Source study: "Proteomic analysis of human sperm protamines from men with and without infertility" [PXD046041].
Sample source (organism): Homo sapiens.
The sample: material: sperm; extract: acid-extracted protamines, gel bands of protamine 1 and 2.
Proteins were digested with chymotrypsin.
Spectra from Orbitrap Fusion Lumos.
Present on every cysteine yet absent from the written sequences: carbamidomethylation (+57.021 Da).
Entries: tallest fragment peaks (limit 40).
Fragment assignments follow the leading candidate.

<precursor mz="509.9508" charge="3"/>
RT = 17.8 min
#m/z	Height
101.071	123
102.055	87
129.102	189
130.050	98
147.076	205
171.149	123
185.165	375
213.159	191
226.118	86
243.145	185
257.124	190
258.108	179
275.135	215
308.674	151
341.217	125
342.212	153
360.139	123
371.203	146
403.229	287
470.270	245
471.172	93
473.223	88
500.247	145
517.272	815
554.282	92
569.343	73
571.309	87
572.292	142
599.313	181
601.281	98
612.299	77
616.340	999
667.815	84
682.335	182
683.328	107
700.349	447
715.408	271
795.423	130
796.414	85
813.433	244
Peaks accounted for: {"y5": 616.340, "y4": 517.272, "b6": 700.349, "a2": 185.165, "y3": 403.229, "y6": 715.408, "y8-H2O++": 470.270, "b7": 813.433, "y2": 275.135, "y1": 147.076, "b2": 213.159, "y2-H2O": 257.124, "internal NK": 243.145, "b6-H2O": 682.335, "y5-NH3": 599.313, "y2-NH3": 258.108, "internal VNK": 342.212, "y5++": 308.674, "internal NKQ": 371.203, "y4-NH3": 500.247, "b7-H2O": 795.423, "b3": 341.217, "imm Q": 101.071, "internal TEE": 360.139, "b6-NH3": 683.328, "y1-NH3": 130.050, "b5-NH3": 554.282, "internal TEEL": 473.223, "b5": 571.309, "imm E": 102.055, "b7-NH3": 796.414}
Candidates, best first:
- VLQTEELVVNKQQ - 99%
Modified residues: none; Theoretical neutral mass: 1526.8304 Da; Precursor error: +0.1 ppm; Bonds covered: 10 of 12; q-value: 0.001; Protein match: Semenogelin-2 (SEMG2, Q02383); Residues: 195-207; Organism: Homo sapiens; Precursor neutral mass: 1526.831 Da; Residues whose order the peaks leave open: V1-L2, T4-E5